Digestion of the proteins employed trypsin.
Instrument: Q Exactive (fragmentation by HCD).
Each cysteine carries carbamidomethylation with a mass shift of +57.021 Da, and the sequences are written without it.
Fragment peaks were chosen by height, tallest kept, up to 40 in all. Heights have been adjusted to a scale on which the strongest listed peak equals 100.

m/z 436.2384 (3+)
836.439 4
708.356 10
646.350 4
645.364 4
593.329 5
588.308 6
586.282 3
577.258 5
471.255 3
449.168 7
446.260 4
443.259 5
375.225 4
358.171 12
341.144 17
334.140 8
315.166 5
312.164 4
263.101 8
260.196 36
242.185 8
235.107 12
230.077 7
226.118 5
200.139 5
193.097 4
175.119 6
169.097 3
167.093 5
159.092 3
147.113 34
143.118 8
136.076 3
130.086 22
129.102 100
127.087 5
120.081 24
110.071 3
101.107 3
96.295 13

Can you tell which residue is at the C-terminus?
It is lysine (K).

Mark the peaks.
147.113 y1, 260.196 y2, 375.225 y3, 446.260 y4, 593.329 y5, 708.356 y6, 358.171 b4, 471.255 b5, 129.102 y1-H2O, 130.086 y1-NH3, 242.185 y2-H2O, 169.097 b2-NH3, 226.118 b3-NH3, 341.144 b4-NH3, 101.107 a1, 443.259 a5, 230.077 internal-GGD, 235.107 internal-DF-CO, 263.101 internal-DF, 334.140 internal-DFA, 449.168 internal-DFAD, 120.081 immonium F

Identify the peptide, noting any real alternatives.
KGGDIKDFADLK, 99%

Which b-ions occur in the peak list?
b4 and b5.

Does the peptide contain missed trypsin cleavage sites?
Yes, 2: after K1 and K6.